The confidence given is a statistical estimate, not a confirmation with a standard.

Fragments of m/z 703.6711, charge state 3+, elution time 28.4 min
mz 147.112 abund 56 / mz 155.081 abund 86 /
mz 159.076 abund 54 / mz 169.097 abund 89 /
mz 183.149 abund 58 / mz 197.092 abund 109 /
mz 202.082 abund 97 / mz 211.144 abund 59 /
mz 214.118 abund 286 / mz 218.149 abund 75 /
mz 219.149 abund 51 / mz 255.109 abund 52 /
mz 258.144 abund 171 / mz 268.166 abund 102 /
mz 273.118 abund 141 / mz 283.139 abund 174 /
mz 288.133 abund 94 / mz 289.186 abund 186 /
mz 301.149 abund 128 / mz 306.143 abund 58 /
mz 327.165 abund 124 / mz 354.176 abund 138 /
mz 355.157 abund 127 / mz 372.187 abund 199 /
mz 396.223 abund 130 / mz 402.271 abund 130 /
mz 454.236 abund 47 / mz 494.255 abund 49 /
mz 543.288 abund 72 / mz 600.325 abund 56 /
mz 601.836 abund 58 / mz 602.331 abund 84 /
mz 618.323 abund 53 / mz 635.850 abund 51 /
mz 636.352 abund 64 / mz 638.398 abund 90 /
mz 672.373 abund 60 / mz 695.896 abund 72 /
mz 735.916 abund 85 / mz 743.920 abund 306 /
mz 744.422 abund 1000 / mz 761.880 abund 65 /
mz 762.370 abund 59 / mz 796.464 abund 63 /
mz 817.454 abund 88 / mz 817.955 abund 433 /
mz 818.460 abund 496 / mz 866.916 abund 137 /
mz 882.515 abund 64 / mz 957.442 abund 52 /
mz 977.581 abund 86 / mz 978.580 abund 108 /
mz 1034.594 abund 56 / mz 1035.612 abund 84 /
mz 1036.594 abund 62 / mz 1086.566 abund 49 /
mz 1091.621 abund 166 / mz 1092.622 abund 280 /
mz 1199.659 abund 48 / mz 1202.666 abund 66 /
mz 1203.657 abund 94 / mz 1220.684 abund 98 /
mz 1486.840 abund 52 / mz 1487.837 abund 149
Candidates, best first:
1. ASFAPLFFDGVSHDES(fo)ARK 35%
2. other 65%
Neutral mass: 2107.991 Da
Identified fragments: 147.112 = y1, 159.076 = b2, 288.133 = b3-H2O, 301.149 = y5-NH3²⁺, 306.143 = b3, 618.323 = y5, 866.916 = y15²⁺, 957.442 = y8

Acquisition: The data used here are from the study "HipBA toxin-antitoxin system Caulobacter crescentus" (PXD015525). Sample origin: Caulobacter vibrioides NA1000. The study examines three hipBA toxin-antitoxin modules in Caulobacter crescentus and their role in antibiotic persistence and phosphorylation of aminoacyl-tRNA synthetases. These runs are an initial phosphoproteome of unstressed wild-type NA1000 in exponential growth, analysed as strong cation exchange fractions enriched for phosphopeptides. Sample details: strain: NA1000; material: cells; genotype: wild type; time: exponential phase; medium: PYE; extract: SCX fraction, IMAC phosphopeptide enrichment. The protease used was trypsin. The peptide ions were fragmented by HCD; the mass spectrometer was Q Exactive.